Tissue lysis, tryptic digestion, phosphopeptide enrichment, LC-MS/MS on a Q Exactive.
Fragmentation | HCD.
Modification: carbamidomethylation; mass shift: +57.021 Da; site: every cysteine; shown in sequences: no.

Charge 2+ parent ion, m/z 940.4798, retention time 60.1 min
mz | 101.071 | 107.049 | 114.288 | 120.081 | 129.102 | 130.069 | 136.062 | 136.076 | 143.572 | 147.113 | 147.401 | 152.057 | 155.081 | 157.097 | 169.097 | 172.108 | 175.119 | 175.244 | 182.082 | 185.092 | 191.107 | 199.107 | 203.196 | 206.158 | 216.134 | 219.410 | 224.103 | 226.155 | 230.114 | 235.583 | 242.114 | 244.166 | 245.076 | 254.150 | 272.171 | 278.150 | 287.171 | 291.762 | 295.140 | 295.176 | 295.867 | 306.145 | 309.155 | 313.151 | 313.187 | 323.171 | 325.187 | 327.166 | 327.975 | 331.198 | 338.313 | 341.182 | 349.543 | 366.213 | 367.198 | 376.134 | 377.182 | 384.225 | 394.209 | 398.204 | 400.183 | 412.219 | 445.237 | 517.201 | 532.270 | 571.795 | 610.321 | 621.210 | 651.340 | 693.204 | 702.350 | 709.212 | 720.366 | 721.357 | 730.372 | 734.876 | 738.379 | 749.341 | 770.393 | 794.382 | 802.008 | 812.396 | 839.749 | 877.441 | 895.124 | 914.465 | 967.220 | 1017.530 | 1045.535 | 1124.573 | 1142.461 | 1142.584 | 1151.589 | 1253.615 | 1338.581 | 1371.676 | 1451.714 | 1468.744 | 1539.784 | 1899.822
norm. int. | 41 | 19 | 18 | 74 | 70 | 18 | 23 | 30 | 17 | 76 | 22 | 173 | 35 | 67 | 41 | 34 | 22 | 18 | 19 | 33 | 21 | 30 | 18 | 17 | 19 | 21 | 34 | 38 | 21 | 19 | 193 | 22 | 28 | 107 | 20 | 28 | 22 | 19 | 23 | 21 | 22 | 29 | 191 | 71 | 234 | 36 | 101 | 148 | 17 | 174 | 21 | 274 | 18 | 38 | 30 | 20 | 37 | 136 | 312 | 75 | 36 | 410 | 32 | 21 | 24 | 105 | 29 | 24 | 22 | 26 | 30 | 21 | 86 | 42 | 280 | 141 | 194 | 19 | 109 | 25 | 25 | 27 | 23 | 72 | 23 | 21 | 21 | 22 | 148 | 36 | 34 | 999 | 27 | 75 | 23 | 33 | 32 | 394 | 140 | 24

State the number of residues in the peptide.
Its length is 19 residues.

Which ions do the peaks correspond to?
147.113 y1 +K, 331.198 y3 +PS, 445.237 y4 +N, 532.270 y5 +S, 730.372 y7 +PT, 877.441 y8 +F, 1045.535 y10 +PA, 1142.584 y11 +P, 571.795 y11²⁺, 1468.744 y14 +PTQ, 734.876 y14²⁺, 1539.784 y15 +A, 770.393 y15²⁺, 185.092 b2 +SP, 242.114 b3 +G, 341.182 b4 +V, 412.219 b5 +A, 610.321 b7 +PT, 738.379 b8 +Q, 129.102 y1-H2O, 216.134 y2-H2O, 313.187 y3-H2O, 1124.573 y11-H2O, 1253.615 y12-NH3, 1451.714 y14-NH3, 224.103 b3-H2O, 323.171 b4-H2O, 394.209 b5-H2O, 720.366 b8-H2O, 721.357 b8-NH3, 914.465 b10-H2O, 157.097 a2, 384.225 a5, 155.081 PG internal, 169.097 AP internal, 199.107 PT internal, 230.114 TQ internal, 254.150 PGV internal, 309.155 PTQ-H2O internal, 325.187 PGVA internal, 327.166 PTQ internal, 398.204 APTQ internal, 400.183 PTSN internal, 101.071 Imm-Q, 120.081 Imm-F

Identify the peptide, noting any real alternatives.
SPGVAPTQPPAFPTSNPSK (prob. 99%)

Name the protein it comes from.
Synaptopodin-2 (SYNPO2, Q9UMS6), residues 781 to 799.